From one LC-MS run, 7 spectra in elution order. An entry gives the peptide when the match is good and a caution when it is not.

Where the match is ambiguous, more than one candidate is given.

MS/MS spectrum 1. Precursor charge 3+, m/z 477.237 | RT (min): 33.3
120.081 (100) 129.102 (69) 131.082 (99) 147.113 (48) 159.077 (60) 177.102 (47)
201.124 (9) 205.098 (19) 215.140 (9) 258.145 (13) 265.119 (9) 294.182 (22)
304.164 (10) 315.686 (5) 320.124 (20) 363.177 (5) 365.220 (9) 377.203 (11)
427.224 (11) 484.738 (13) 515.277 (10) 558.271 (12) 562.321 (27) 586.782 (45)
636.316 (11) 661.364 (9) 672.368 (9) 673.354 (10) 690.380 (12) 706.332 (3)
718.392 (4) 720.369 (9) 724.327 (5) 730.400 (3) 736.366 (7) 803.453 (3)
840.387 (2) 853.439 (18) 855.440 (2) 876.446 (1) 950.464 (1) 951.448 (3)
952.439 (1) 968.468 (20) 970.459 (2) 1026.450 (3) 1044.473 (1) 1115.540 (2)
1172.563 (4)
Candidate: SAVGFDYQGKTEK
Chance of being right: 0.99
Neutral mass: 1428.689 Da
Fragment assignments:
120.08	immonium F
129.10	y1-18
131.08	a2
147.11	y1
159.08	b2
177.10	internal-GF-28
205.10	internal-GF
258.15	b3
304.16	internal-VGF
320.12	internal-GFD
377.20	y3
427.22	y7^2
484.74	y8^2
558.27	y9^2
562.32	y5
586.78	y10^2
636.32	y11^2
672.37	y6-18
673.35	y6-17
690.38	y6
853.44	y7
950.46	y8-18
951.45	y8-17
968.47	y8
1115.54	y9
1172.56	y10

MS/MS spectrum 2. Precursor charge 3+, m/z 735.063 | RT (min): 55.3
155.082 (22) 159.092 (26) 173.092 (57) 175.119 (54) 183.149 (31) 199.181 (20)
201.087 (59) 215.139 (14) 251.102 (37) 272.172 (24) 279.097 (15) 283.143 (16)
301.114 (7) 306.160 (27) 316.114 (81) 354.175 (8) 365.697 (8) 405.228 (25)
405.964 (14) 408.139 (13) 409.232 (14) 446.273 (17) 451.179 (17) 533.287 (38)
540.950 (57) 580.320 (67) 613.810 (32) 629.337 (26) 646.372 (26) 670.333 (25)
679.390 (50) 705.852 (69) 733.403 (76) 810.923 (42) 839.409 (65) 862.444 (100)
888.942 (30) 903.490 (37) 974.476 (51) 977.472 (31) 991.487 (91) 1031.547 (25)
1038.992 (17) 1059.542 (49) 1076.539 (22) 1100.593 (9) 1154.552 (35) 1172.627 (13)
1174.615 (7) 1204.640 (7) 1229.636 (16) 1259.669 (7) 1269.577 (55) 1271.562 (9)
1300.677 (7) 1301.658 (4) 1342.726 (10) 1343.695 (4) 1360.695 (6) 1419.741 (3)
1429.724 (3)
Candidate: RSTQGVTLTDLQEAEKTIGR
Chance of being right: 0.90
Neutral mass: 2202.167 Da
Fragment assignments:
175.12	y1
365.70	b7^2
446.27	y4
629.34	b6
903.49	y8
1031.55	y9
1059.54	b10
1172.63	b11
1259.67	y11
1300.68	b12
1360.70	y12
1429.72	b13

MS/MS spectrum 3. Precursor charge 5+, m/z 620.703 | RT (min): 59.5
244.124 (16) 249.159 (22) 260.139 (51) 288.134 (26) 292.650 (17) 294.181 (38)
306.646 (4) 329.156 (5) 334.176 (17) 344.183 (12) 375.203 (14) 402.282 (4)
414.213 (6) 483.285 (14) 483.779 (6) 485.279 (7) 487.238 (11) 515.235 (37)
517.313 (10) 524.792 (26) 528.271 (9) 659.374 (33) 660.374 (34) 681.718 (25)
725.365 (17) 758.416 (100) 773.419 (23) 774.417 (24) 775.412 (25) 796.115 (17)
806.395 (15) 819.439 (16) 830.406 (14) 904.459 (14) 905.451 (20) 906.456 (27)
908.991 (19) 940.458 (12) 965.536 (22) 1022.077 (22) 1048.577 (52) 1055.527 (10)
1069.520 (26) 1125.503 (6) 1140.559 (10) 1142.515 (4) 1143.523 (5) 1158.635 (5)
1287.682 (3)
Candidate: RDGWPAMGIHGDKSQQERDWVLNEFK
Chance of being right: 0.60
Neutral mass: 3098.479 Da
Fragment assignments:
294.18	y2
306.65	b5^2
329.16	b3
487.24	a4
515.24	b4
806.40	y20^3

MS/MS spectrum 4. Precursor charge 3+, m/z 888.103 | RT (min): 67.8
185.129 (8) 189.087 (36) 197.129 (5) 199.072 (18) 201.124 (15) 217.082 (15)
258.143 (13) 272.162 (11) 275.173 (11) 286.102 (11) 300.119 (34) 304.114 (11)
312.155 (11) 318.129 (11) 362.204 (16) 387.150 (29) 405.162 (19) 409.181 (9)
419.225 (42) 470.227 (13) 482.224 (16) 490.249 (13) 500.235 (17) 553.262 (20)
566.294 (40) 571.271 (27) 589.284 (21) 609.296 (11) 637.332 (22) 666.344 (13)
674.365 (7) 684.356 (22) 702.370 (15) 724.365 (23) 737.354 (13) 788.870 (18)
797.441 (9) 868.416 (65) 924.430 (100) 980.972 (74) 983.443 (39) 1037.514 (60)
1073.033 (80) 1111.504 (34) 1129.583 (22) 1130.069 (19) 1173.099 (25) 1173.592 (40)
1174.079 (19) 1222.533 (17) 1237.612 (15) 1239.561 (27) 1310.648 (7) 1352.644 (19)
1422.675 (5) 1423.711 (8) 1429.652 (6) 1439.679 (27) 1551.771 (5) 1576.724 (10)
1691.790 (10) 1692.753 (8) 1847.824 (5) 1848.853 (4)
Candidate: TSESLALIGVDHSLQQDGSSAFGSQK
Chance of being right: 0.99
Neutral mass: 2661.287 Da
Fragment assignments:
185.13	internal-LA
189.09	b2
199.07	internal-SE-18
201.12	internal-SL
217.08	internal-SE
258.14	y2-17
272.16	internal-SLA
275.17	y2
286.10	internal-SES-18
300.12	b3-18
304.11	internal-SES
318.13	b3
362.20	y3
387.15	b4-18
405.16	b4
409.18	internal-GVDH
419.23	y4
500.24	b5-18
566.29	y5
571.27	b6-18
589.28	b6
637.33	y6
684.36	b7-18
702.37	b7
724.37	y7
788.87	y15^2
797.44	b8-18
868.42	y9
924.43	y18^2
980.97	y19^2
983.44	y10
1037.51	y20^2
1073.03	y21^2
1111.50	y11
1129.58	y22^2
1173.10	y23^2
1173.59	y23^2 iso1
1222.53	y12-17
1237.61	y24^2
1239.56	y12
1310.65	b13
1352.64	y13
1439.68	y14
1576.72	y15

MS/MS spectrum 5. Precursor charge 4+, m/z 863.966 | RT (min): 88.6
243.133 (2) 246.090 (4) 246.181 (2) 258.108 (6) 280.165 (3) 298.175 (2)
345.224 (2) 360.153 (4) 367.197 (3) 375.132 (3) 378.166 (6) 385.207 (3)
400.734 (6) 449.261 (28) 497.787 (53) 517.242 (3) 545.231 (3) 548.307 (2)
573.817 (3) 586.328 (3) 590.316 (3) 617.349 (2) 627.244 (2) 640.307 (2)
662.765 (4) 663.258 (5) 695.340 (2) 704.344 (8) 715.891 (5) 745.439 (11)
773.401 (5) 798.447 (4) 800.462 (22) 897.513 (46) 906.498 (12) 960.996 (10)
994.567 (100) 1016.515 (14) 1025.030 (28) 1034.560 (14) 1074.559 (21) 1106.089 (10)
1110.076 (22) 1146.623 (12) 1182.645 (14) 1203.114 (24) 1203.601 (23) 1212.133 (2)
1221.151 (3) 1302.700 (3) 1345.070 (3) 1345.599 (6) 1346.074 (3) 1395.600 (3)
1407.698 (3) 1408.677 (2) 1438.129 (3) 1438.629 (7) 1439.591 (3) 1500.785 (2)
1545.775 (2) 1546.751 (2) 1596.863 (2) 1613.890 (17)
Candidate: ETFVLKDSPVRDLLPTVSSWSTPPPSSLAGLR
Chance of being right: 0.90
Neutral mass: 3451.835 Da
Fragment assignments:
280.17	internal-PTV-18
298.18	internal-PTV
345.22	y3
360.15	b3-18
378.17	b3
385.21	internal-PTVS
400.73	y8^2
449.26	y9^2
497.79	y10^2
548.31	y11^2
590.32	b5
798.45	b14-18^2
800.46	y8
897.51	y9
906.50	b16^2
994.57	y10
1034.56	b19-17^2
1182.65	y12
1596.86	b14-17
1613.89	b14

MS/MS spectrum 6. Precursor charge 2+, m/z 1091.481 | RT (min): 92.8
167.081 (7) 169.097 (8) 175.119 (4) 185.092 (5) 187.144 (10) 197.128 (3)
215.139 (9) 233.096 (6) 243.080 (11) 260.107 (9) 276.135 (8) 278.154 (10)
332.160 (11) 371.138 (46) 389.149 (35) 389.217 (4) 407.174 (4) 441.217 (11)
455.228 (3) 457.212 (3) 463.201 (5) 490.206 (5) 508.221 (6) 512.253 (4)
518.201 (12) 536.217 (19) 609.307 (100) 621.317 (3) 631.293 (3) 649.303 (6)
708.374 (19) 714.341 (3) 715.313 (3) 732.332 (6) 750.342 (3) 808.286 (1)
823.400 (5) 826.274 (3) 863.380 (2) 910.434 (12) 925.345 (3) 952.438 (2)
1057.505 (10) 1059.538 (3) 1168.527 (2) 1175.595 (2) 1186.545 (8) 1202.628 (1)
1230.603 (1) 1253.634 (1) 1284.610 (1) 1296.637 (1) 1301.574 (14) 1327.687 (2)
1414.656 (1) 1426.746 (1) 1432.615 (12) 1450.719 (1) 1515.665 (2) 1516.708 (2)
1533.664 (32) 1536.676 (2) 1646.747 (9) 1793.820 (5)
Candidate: EMQFITMDEFSDVPAYMK
Chance of being right: 0.99
Neutral mass: 2180.947 Da
Fragment assignments:
169.10	internal-PA
187.14	internal-IT-28
197.13	internal-VP
215.14	internal-IT
233.10	a2
243.08	b2-18
260.11	internal-MQ
276.14	internal-QF
278.15	y2
332.16	internal-PAY
371.14	b3-18
389.15	b3
389.22	internal-QFI
407.17	internal-MQF
441.22	y3
463.20	internal-PAYM
508.22	a4
512.25	y4
536.22	b4
609.31	y5
631.29	b5-18
649.30	b5
708.37	y6
823.40	y7
863.38	b7-18
910.43	y8
952.44	y16-18^2
1057.51	y9
1168.53	y10-18
1186.55	y10
1301.57	y11
1432.62	y12
1533.66	y13
1646.75	y14
1793.82	y15

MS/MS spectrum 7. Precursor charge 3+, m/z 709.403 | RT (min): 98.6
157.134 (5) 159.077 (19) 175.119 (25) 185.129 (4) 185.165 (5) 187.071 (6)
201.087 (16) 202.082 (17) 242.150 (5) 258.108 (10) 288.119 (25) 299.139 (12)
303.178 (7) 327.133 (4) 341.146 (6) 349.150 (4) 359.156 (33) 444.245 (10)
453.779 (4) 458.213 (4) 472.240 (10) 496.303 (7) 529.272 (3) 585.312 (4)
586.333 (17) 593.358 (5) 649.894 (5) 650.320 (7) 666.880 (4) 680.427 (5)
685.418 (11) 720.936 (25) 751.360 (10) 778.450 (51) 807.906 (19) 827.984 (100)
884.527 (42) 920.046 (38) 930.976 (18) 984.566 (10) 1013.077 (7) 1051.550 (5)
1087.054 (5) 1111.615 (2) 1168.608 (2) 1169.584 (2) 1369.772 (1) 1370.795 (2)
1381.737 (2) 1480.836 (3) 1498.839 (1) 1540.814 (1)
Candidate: TGEAIVDAALSALRQLVKDR
Chance of being right: 0.99
Neutral mass: 2125.187 Da
Fragment assignments:
157.13	internal-AI-28
159.08	b2
175.12	y1
185.13	internal-AI
187.07	internal-GE
201.09	internal-EA
242.15	internal-QL
258.11	internal-GEA
288.12	b3
341.15	b4-18
359.16	b4
444.25	a5
472.24	b5
593.36	y10^2
649.89	y11^2
685.42	y12^2
720.94	y13^2
778.45	y14^2
827.98	y15^2
884.53	y16^2
920.05	y17^2
984.57	y18^2
1013.08	y19^2

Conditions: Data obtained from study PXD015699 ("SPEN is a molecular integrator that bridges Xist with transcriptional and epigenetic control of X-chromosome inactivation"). The material is from Mus musculus. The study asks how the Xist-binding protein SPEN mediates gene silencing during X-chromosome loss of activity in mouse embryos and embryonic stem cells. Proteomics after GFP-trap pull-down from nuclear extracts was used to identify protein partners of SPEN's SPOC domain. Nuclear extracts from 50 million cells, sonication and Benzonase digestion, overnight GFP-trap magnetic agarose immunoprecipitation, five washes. Sample conditions: material: nuclear extract; extract: GFP-trap immunoprecipitate. Protease for the digest: trypsin. Instrument: Q Exactive HF-X (fragmentation by HCD).